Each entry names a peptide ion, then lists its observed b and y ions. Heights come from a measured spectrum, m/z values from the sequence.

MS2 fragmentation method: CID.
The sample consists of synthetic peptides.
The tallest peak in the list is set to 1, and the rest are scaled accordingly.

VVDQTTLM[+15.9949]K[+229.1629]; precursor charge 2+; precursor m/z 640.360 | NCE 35
199.144[0.05] (b2)
314.171[0.04] (b3)
369.225[0.02] (y4^2)
376.276[0.67] (y1)
419.749[0.02] (y5^2)
442.230[0.13] (b4)
483.778[0.14] (y6^2)
523.311[1.00] (y2)
541.292[0.62] (y7^2)
543.277[0.22] (b5)
590.826[0.05] (y8^2)
636.395[0.09] (y3)
737.443[0.34] (y4)
757.409[0.17] (b7)
838.491[0.20] (y5)
904.444[0.10] (b8)
966.549[0.01] (y6)
1081.576[0.04] (y7)

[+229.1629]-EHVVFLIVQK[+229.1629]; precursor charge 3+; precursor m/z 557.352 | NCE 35
252.671[0.02] (y2^2)
302.205[0.07] (y3^2)
347.708[0.04] (b4^2)
359.213[0.04] (b1)
376.276[0.46] (y1)
415.289[0.02] (y5^2)
421.242[0.32] (b5^2)
477.784[0.81] (b6^2)
488.823[0.04] (y6^2)
504.334[0.75] (y2)
534.326[0.98] (b7^2)
538.357[0.01] (y7^2)
583.860[1.00] (b8^2)
595.340[0.02] (b3)
603.403[0.56] (y3)
647.890[0.56] (b9^2)
694.409[0.05] (b4)
716.487[0.14] (y4)
829.571[0.01] (y5)
841.477[0.04] (b5)
954.561[0.07] (b6)
1067.645[0.04] (b7)
1166.714[0.02] (b8)

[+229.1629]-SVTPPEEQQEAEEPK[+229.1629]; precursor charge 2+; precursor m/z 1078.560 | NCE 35
317.202[0.07] (b1)
376.276[0.07] (y1)
416.271[0.22] (b2)
473.328[1.00] (y2)
517.318[0.66] (b3)
602.371[0.14] (y3)
731.414[0.11] (y4)
771.878[0.02] (y11^2)
802.451[0.25] (y5)
820.404[0.79] (y12^2)
840.466[0.15] (b6)
870.928[0.08] (y13^2)
931.493[0.12] (y6)
969.509[0.16] (b7)
1059.552[0.07] (y7)
1097.568[0.07] (b8)
1187.611[0.11] (y8)
1225.626[0.08] (b9)
1316.653[0.14] (y9)
1354.669[0.20] (b10)
1425.706[0.09] (b11)
1445.696[0.05] (y10)
1542.749[0.13] (y11)
1554.749[0.28] (b12)
1639.801[0.87] (y12)
1683.791[0.56] (b13)
1740.849[0.17] (y13)
1839.917[0.04] (y14)